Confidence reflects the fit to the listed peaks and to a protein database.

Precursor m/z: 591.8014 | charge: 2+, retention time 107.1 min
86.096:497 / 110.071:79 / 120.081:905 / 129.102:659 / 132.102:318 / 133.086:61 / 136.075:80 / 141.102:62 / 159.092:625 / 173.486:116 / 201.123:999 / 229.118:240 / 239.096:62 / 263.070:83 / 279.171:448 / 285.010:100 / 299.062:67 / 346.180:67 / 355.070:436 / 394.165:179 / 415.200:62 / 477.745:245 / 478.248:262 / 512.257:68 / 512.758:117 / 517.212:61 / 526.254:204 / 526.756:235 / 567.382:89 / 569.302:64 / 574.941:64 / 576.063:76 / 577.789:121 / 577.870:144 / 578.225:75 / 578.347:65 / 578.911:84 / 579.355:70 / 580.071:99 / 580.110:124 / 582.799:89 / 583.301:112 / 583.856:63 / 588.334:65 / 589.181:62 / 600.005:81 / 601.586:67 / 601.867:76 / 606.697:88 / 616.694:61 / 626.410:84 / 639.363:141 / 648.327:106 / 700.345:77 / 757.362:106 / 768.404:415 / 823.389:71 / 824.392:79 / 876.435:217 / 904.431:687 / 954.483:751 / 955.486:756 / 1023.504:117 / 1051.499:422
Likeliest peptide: DLWERGFFL - very high, 99%
Molecular formula: C58H79N13O14; Error: +1.1 ppm; Matched intensity: 68%; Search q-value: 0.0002; Species: Homo sapiens; Order not shown by the fragments: D1-L2
Peak identities:
Imm-L/I 86.096
Imm-F 120.081
y(1) 132.102
Imm-W 159.092
a(2) 201.123
b(2) 229.118
y(2) 279.171
b(3) 415.200
y(7)^2 477.745
y(7)^2 13C 478.248
b(8)^2 526.254
b(8)^2 13C 526.756
p-H2O^2 582.799
p-H2O^2 13C 583.301
y(5) 639.363
b(5) 700.345
b(6) 757.362
y(6) 768.404
a(7) 876.435
b(7) 904.431
y(7) 954.483
y(7) 13C 955.486
a(8) 1023.504
b(8) 1051.499

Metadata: Sample origin: Homo sapiens. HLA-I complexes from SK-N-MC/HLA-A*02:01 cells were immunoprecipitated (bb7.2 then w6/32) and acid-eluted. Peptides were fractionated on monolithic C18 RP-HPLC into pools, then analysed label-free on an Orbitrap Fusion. The samples were not digested with a protease. Run on Orbitrap Fusion, fragmented with HCD.